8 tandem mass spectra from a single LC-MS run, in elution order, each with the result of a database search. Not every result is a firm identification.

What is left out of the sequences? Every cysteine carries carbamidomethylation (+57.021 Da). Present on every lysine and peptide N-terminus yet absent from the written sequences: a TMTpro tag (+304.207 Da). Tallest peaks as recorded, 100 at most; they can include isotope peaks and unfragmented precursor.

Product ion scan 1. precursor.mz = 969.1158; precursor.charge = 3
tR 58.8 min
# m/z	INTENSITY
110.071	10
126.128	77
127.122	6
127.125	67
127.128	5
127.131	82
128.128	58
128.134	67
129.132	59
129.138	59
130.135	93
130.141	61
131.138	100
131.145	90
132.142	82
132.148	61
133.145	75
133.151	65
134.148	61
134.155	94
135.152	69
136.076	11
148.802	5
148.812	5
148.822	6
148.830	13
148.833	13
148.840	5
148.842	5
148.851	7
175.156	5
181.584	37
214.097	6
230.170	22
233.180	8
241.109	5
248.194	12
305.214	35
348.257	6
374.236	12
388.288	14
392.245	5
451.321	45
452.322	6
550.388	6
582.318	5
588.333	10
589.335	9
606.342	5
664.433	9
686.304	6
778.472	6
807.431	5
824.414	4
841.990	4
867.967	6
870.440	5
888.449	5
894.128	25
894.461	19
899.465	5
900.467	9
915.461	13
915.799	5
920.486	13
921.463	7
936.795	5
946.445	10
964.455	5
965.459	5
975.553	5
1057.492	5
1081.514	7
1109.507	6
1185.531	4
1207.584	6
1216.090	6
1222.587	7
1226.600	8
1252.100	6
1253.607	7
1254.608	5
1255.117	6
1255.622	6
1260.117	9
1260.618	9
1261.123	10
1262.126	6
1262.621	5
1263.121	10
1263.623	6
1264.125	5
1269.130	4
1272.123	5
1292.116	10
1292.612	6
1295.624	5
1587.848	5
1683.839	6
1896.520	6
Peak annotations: 451.321: y1 +K, 550.388: y2 +V, 664.433: y3 +N, 778.472: y4 +N, 686.304: b3 +S(+79.97)VD, 975.553: y6-CH4SO, 588.333: b3-H3PO4, 946.445: b6-H3PO4, 1109.507: b7-H3PO4, 1222.587: b8-H3PO4, 136.076: imm. Y, 305.214: cleaved tag, 126.128: reporter ion, 127.122: reporter ion, 127.125: reporter ion, 127.128: reporter ion, 127.131: reporter ion, 128.128: reporter ion, 128.134: reporter ion, 129.132: reporter ion, 129.138: reporter ion, 130.135: reporter ion, 130.141: reporter ion, 131.138: reporter ion, 131.145: reporter ion, 132.142: reporter ion, 132.148: reporter ion, 133.145: reporter ion, 133.151: reporter ion, 134.148: reporter ion, 134.155: reporter ion, 135.152: reporter ion, 452.322: y1 isotope
Best match: S(+79.97)VDENDYIM(+15.99)RNENM(+15.99)NNVK, 0.99
Mass error: -0.8 ppm
Protein: Putative E3 ubiquitin-protein ligase protein PFF1365c (PFF1365c, C6KTB7)

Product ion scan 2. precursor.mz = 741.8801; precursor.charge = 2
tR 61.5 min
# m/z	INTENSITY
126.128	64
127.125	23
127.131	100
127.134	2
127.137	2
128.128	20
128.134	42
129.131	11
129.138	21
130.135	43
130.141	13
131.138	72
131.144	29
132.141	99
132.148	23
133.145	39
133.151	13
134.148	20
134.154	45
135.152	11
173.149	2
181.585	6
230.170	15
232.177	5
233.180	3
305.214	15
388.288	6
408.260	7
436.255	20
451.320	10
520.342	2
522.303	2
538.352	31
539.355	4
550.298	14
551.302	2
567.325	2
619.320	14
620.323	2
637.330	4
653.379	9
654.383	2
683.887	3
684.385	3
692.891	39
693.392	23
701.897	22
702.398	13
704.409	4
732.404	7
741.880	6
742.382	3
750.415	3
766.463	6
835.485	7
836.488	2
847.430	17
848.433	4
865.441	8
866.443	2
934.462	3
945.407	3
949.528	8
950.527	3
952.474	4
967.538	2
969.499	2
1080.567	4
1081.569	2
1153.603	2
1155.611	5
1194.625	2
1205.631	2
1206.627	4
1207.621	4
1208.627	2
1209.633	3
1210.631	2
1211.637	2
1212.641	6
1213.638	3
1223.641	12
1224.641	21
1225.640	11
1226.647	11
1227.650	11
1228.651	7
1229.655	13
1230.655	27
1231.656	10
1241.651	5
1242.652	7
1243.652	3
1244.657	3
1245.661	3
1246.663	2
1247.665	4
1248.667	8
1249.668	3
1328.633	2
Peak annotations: 451.320: y1 +K, 538.352: y2 +S, 653.379: y3 +D, 766.463: y4 +L, 436.255: b1 +M, 550.298: b2 +N, 945.407: b5 +S(+79.97)LD, 520.342: y2-H2O, 835.485: y5-H3PO4, 949.528: y6-H3PO4, 619.320: b3-H3PO4, 732.404: b4-H3PO4, 847.430: b5-H3PO4, 934.462: b6-H3PO4, 408.260: a1, 522.303: a2, 692.891: prec-H3PO4^2, 741.880: prec^2, 305.214: cleaved tag, 126.128: reporter ion, 127.125: reporter ion, 127.131: reporter ion, 127.134: reporter ion, 127.137: reporter ion, 128.128: reporter ion, 128.134: reporter ion, 129.131: reporter ion, 129.138: reporter ion, 130.135: reporter ion, 130.141: reporter ion, 131.138: reporter ion, 131.144: reporter ion, 132.141: reporter ion, 132.148: reporter ion, 133.145: reporter ion, 133.151: reporter ion, 134.148: reporter ion, 134.154: reporter ion, 135.152: reporter ion, 539.355: y2 isotope, 551.302: b2 isotope, 620.323: b3-H3PO4 isotope, 654.383: y3 isotope, 693.392: prec-H3PO4^2 isotope, 742.382: prec^2 isotope, 836.488: y5-H3PO4 isotope, 848.433: b5-H3PO4 isotope, 950.527: y6-H3PO4 isotope
Best match: MNS(+79.97)LDSK, 0.99
Mass error: +0.7 ppm
Protein: K Homology domain-containing protein (PF3D7_1359600, A0A5K1K8U0)

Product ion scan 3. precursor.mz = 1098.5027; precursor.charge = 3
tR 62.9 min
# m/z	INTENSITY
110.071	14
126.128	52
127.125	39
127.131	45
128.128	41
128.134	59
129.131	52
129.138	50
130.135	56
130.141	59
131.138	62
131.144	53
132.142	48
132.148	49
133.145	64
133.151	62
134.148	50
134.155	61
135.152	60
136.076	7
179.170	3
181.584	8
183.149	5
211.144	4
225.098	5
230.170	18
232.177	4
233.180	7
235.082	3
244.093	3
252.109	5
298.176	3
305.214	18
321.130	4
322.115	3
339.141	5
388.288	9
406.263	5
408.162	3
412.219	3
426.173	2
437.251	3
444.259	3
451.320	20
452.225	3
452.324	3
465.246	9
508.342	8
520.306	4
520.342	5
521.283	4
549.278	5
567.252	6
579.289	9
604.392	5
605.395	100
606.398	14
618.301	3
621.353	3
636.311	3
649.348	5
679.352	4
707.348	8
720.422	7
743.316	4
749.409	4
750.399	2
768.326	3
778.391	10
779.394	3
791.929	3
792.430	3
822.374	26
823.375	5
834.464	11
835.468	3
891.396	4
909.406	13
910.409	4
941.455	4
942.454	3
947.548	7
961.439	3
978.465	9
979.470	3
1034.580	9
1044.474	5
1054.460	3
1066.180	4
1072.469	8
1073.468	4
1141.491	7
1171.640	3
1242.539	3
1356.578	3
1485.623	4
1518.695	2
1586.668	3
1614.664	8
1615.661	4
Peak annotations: 451.320: y1 +K, 406.263: b1 +T, 520.306: b2 +N, 649.348: b3 +E, 778.391: b4 +E, 941.455: b5 +Y, 520.342: y2-H3PO4, 749.409: y4-H3PO4, 621.353: a3, 750.399: a4, 136.076: imm. Y, 305.214: cleaved tag, 126.128: reporter ion, 127.125: reporter ion, 127.131: reporter ion, 128.128: reporter ion, 128.134: reporter ion, 129.131: reporter ion, 129.138: reporter ion, 130.135: reporter ion, 130.141: reporter ion, 131.138: reporter ion, 131.144: reporter ion, 132.142: reporter ion, 132.148: reporter ion, 133.145: reporter ion, 133.151: reporter ion, 134.148: reporter ion, 134.155: reporter ion, 135.152: reporter ion, 452.324: y1 isotope, 779.394: b4 isotope, 942.454: b5 isotope
Best match: TNEEYSSYYNDDKNDNDS(+79.97)K, 0.35; else TNEEYSSYY(+79.97)NDDKNDNDSK, 0.30; else TNEEYSSY(+79.97)YNDDKNDNDSK, 0.10; else TNEEYSS(+79.97)YYNDDKNDNDSK, 0.10
These differ only in where the modification sits.
Protein: Chloroquine resistance marker protein (PF3D7_1343800, C0H5G6)

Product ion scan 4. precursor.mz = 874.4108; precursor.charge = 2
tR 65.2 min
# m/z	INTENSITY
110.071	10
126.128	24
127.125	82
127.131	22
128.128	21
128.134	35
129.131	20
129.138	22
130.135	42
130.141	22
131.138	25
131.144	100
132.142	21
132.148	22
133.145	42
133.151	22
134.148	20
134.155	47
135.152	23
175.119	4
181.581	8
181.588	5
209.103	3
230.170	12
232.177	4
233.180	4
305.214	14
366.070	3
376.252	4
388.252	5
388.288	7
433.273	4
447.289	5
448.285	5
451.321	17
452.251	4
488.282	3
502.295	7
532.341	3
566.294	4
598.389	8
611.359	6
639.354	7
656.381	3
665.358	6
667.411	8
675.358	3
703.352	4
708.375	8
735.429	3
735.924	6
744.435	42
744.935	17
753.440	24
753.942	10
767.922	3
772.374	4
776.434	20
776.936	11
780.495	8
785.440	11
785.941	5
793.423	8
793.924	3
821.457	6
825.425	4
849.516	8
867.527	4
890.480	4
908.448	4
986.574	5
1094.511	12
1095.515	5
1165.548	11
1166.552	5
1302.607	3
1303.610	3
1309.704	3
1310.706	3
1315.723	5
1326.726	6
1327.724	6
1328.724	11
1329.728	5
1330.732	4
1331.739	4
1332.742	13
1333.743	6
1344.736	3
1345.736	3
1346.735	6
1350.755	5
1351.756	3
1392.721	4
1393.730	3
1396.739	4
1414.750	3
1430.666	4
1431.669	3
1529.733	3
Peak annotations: 451.321: y1 +K, 598.389: y2 +F, 452.251: b1 +M(+15.99), 566.294: b2 +N, 703.352: b3 +H, 667.411: y3-H3PO4, 780.495: y4-H3PO4, 502.295: b2-CH4SO, 639.354: b3-CH4SO, 772.374: b4-H3PO4, 675.358: a3, 825.425: prec-H3PO4^2, 110.071: imm. H, 305.214: cleaved tag, 126.128: reporter ion, 127.125: reporter ion, 127.131: reporter ion, 128.128: reporter ion, 128.134: reporter ion, 129.131: reporter ion, 129.138: reporter ion, 130.135: reporter ion, 130.141: reporter ion, 131.138: reporter ion, 131.144: reporter ion, 132.142: reporter ion, 132.148: reporter ion, 133.145: reporter ion, 133.151: reporter ion, 134.148: reporter ion, 134.155: reporter ion, 135.152: reporter ion
Best match: M(+15.99)NHS(+79.97)LS(+79.97)FK, 0.90
Mass error: +0.5 ppm
Protein: Glutamate dehydrogenase, putative (PF3D7_0802000, Q8IAM0)

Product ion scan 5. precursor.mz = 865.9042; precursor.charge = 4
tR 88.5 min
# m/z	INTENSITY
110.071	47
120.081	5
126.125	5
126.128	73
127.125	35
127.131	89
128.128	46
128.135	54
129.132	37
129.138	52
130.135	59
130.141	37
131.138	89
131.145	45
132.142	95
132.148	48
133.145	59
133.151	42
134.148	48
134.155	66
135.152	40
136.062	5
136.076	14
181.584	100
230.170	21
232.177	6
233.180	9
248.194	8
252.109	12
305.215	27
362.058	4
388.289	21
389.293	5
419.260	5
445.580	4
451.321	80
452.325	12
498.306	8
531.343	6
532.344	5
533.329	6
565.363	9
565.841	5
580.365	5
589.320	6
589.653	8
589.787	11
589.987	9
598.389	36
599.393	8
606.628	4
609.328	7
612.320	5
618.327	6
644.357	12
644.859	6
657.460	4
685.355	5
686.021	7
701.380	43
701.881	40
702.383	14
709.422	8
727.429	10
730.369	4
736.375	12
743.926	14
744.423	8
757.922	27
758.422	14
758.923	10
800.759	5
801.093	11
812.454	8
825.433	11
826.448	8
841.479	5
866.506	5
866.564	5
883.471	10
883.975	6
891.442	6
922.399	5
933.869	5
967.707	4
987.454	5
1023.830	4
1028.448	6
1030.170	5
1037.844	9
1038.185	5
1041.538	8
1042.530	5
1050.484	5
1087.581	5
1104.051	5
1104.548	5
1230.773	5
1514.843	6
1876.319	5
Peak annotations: 451.321: y1 +K, 598.389: y2 +F, 727.429: y3 +E, 841.479: y4 +N, 498.306: b3^2 +KEE, 644.357: b5^2 +YE, 701.380: b6^2 +N, 1514.843: b7 +I, 757.922: b7^2, 826.448: b8^2 +H, 883.471: b9^2 +N, 589.320: b9^3, 618.327: b10^3 +S, 685.355: b12^3 +SN, 709.422: y3-H2O, 1041.538: y6-H3PO4, 252.109: internal HN, 110.071: imm. H, 120.081: imm. F, 136.076: imm. Y, 305.215: cleaved tag, 126.125: reporter ion, 126.128: reporter ion, 127.125: reporter ion, 127.131: reporter ion, 128.128: reporter ion, 128.135: reporter ion, 129.132: reporter ion, 129.138: reporter ion, 130.135: reporter ion, 130.141: reporter ion, 131.138: reporter ion, 131.145: reporter ion, 132.142: reporter ion, 132.148: reporter ion, 133.145: reporter ion, 133.151: reporter ion, 134.148: reporter ion, 134.155: reporter ion, 135.152: reporter ion, 452.325: y1 isotope, 589.653: b9^3 isotope, 589.987: b9^3 2nd isotope, 599.393: y2 isotope, 644.859: b5^2 isotope, 701.881: b6^2 isotope, 702.383: b6^2 2nd isotope, 758.422: b7^2 isotope, 758.923: b7^2 2nd isotope, 883.975: b9^2 isotope
Best match: KEEYENIHNSSNS(+79.97)TMS(+79.97)NEFK, 0.30; else KEEYENIHNSS(+79.97)NSTMS(+79.97)NEFK, 0.25; else KEEYENIHNS(+79.97)SNSTMS(+79.97)NEFK, 0.20; else KEEYENIHNSSNST(+79.97)MS(+79.97)NEFK, 0.20
These differ only in where the modification sits.
Protein: Multidrug resistance-associated protein 1 (PF3D7_0112200, Q9U0N4)

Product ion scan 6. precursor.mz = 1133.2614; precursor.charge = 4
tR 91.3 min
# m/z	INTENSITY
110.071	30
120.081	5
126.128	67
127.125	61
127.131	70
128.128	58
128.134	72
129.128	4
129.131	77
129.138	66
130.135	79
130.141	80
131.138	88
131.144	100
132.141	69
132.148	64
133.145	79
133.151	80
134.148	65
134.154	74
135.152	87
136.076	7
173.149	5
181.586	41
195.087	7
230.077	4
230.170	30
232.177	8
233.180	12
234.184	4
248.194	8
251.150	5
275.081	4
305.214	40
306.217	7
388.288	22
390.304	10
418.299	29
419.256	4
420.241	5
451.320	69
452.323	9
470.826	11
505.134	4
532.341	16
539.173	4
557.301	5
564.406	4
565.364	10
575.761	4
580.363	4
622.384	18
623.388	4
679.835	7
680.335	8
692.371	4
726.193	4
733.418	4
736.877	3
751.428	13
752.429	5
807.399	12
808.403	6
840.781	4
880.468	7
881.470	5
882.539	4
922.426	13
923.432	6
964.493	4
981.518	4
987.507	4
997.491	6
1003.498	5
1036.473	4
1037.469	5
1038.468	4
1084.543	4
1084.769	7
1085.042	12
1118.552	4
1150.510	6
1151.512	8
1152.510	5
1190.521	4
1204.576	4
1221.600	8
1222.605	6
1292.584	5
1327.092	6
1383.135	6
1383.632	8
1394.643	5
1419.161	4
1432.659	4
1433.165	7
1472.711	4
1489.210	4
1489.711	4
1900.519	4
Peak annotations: 451.320: y1 +K, 565.364: y2 +N, 622.384: y3 +G, 751.428: y4 +E, 880.468: y5 +E, 981.518: y6 +T, 418.299: b1 +I, 532.341: b2 +N, 692.371: b3 +C, 807.399: b4 +D, 922.426: b5 +D, 1036.473: b6 +N, 1150.510: b7 +N, 733.418: y4-H2O, 964.493: y6-NH3, 1221.600: y9-H3PO4, 679.835: y10-H3PO4^2, 390.304: a1, 505.134: internal NCDD, 110.071: imm. H, 120.081: imm. F, 305.214: cleaved tag, 126.128: reporter ion, 127.125: reporter ion, 127.131: reporter ion, 128.128: reporter ion, 128.134: reporter ion, 129.128: reporter ion, 129.131: reporter ion, 129.138: reporter ion, 130.135: reporter ion, 130.141: reporter ion, 131.138: reporter ion, 131.144: reporter ion, 132.141: reporter ion, 132.148: reporter ion, 133.145: reporter ion, 133.151: reporter ion, 134.148: reporter ion, 134.154: reporter ion, 135.152: reporter ion, 306.217: cleaved tag isotope, 452.323: y1 isotope, 623.388: y3 isotope, 680.335: y10-H3PO4^2 isotope, 752.429: y4 isotope, 808.403: b4 isotope, 881.470: y5 isotope, 923.432: b5 isotope, 1037.469: b6 isotope, 1038.468: b6 2nd isotope, 1151.512: b7 isotope, 1152.510: b7 2nd isotope, 1222.605: y9-H3PO4 isotope
Best match: INCDDNNLEGDSFNVANRNDS(+79.97)IVLHGS(+79.97)NTEEGNK, 0.55; else INCDDNNLEGDS(+79.97)FNVANRNDSIVLHGS(+79.97)NTEEGNK, 0.40
These differ only in where the modification sits.
Protein: Uncharacterized protein (PF3D7_0609700, C6KSU4)

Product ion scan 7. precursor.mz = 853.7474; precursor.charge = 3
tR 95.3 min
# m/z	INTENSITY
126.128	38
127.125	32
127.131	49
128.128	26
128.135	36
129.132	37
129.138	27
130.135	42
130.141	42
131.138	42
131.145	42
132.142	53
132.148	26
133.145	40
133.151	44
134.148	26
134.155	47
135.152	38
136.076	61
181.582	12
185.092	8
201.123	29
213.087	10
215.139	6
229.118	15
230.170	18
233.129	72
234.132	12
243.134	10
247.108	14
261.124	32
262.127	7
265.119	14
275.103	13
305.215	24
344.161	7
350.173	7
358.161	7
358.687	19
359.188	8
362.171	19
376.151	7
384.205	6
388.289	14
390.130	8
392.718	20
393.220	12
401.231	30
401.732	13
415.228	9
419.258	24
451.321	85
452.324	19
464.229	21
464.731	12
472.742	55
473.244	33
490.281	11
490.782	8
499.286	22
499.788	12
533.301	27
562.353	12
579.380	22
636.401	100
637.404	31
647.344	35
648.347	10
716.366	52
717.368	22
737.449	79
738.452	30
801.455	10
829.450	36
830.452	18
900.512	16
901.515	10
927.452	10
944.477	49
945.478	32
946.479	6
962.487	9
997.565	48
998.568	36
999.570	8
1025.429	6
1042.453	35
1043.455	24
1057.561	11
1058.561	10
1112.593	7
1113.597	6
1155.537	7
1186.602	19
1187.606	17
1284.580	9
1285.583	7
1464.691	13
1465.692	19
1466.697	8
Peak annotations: 451.321: y1 +K, 579.380: y2 +Q, 636.401: y3 +G, 737.449: y4 +T, 900.512: y5 +Y, 997.565: y6 +P, 499.286: y6^2, 1112.593: y7 +D, 419.258: b1 +N, 533.301: b2 +N, 647.344: b3 +N, 1042.453: b6 +S(+79.97)ID, 1155.537: b7 +L, 1284.580: b8 +E, 562.353: y2-NH3, 490.281: y6-H2O^2, 716.366: b4-H3PO4, 829.450: b5-H3PO4, 944.477: b6-H3PO4, 1025.429: b6-NH3, 1057.561: b7-H3PO4, 1186.602: b8-H3PO4, 1464.691: b10-H3PO4, 185.092: internal DP-CO, 201.123: internal ID-CO, 213.087: internal DP, 215.139: internal LE-CO, 229.118: internal ID, 233.129: internal PY-CO, 243.134: internal LE, 247.108: internal YT-H2O, 261.124: internal PY, 265.119: internal YT, 344.161: internal PYT-H2O, 358.161: internal DLE, 362.171: internal PYT, 376.151: internal YDP, 136.076: imm. Y, 305.215: cleaved tag, 126.128: reporter ion, 127.125: reporter ion, 127.131: reporter ion, 128.128: reporter ion, 128.135: reporter ion, 129.132: reporter ion, 129.138: reporter ion, 130.135: reporter ion, 130.141: reporter ion, 131.138: reporter ion, 131.145: reporter ion, 132.142: reporter ion, 132.148: reporter ion, 133.145: reporter ion, 133.151: reporter ion, 134.148: reporter ion, 134.155: reporter ion, 135.152: reporter ion, 234.132: internal PY-CO isotope, 262.127: internal PY isotope, 452.324: y1 isotope, 490.782: y6-H2O^2 isotope, 499.788: y6^2 isotope, 637.404: y3 isotope, 648.347: b3 isotope, 717.368: b4-H3PO4 isotope, 738.452: y4 isotope, 830.452: b5-H3PO4 isotope, 901.515: y5 isotope, 945.478: b6-H3PO4 isotope, 946.479: b6-H3PO4 2nd isotope, 998.568: y6 isotope, 999.570: y6 2nd isotope, 1043.455: b6 isotope, 1058.561: b7-H3PO4 isotope, 1113.597: y7 isotope, 1187.606: b8-H3PO4 isotope, 1285.583: b8 isotope, 1465.692: b10-H3PO4 isotope, 1466.697: b10-H3PO4 2nd isotope
Best match: NNNS(+79.97)IDLEYDPYTGQK, 0.99
Mass error: +0.6 ppm
Protein: Uncharacterized protein (PF3D7_1036900, A0A143ZYL5)

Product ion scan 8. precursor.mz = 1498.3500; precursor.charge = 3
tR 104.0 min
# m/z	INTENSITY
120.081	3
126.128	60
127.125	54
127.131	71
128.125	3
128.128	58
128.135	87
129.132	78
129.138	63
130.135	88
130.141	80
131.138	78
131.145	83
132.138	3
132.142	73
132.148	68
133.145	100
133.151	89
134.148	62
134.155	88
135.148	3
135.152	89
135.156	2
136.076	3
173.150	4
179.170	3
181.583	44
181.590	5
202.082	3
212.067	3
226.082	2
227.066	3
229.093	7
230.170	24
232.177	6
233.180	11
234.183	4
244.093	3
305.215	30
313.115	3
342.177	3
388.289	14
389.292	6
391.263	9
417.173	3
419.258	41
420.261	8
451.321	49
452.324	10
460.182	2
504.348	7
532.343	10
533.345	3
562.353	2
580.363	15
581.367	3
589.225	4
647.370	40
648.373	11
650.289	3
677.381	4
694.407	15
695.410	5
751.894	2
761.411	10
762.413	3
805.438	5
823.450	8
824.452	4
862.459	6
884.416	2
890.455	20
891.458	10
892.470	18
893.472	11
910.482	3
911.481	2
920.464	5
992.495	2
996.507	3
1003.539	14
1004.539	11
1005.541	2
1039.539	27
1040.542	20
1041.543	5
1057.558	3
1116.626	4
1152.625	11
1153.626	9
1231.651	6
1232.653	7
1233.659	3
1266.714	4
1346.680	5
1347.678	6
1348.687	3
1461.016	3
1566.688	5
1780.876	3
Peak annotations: 451.321: y1 +K, 580.363: y2 +E, 694.407: y3 +N, 823.450: y4 +E, 419.258: b1 +N, 532.343: b2 +I, 647.370: b3 +D, 761.411: b4 +N, 890.455: b5 +E, 1003.539: b6 +L, 1116.626: b7 +I, 1231.651: b8 +D, 1346.680: b9 +D, 751.894: b10^2 +R, 562.353: y2-H2O, 677.381: y3-NH3, 805.438: y4-H2O, 892.470: y5-H3PO4, 1039.539: y6-H3PO4, 1152.625: y7-H3PO4, 391.263: a1, 504.348: a2, 862.459: a5, 202.082: internal SN, 226.082: internal NE-H2O, 229.093: internal NN, 244.093: internal NE, 342.177: internal NNL, 417.173: internal TSNN, 120.081: imm. F, 136.076: imm. Y, 305.215: cleaved tag, 126.128: reporter ion, 127.125: reporter ion, 127.131: reporter ion, 128.125: reporter ion, 128.128: reporter ion, 128.135: reporter ion, 129.132: reporter ion, 129.138: reporter ion, 130.135: reporter ion, 130.141: reporter ion, 131.138: reporter ion, 131.145: reporter ion, 132.138: reporter ion, 132.142: reporter ion, 132.148: reporter ion, 133.145: reporter ion, 133.151: reporter ion, 134.148: reporter ion, 134.155: reporter ion, 135.148: reporter ion, 135.152: reporter ion, 135.156: reporter ion, 420.261: b1 isotope, 452.324: y1 isotope, 533.345: b2 isotope, 581.367: y2 isotope, 648.373: b3 isotope, 695.410: y3 isotope, 762.413: b4 isotope, 824.452: y4 isotope, 891.458: b5 isotope, 893.472: y5-H3PO4 isotope, 1004.539: b6 isotope, 1005.541: b6 2nd isotope, 1040.542: y6-H3PO4 isotope, 1041.543: y6-H3PO4 2nd isotope, 1153.626: y7-H3PO4 isotope, 1232.653: b8 isotope, 1233.659: b8 2nd isotope, 1347.678: b9 isotope, 1348.687: b9 2nd isotope
Best match: NIDNELIDDRYNESNNNCSETSNNLLFS(+79.97)ENEK, 0.99
Mass error: +0.5 ppm
Protein: Phospholipid-transporting ATPase, putative (PF3D7_1223400, Q8I5I3)

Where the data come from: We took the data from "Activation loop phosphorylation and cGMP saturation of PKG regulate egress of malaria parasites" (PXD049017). Sample species: Plasmodium falciparum 3D7. Conditions of this sample: strain: 3D7; material: schizonts; treatment: compound 2 for 2 h then washout for 15 min; extract: phosphopeptides (SMOAC TiO2 and Fe-NTA), high pH reversed-phase fraction; tmt mix: PKG-GFP control, pkg T695A and pkg T695E lines (rapamycin treated), 3 biological x 2 technical replicates; fraction: 4. Enzyme used for proteolysis: trypsin. Tandem mass spectra were obtained on Orbitrap Eclipse by means of HCD fragmentation.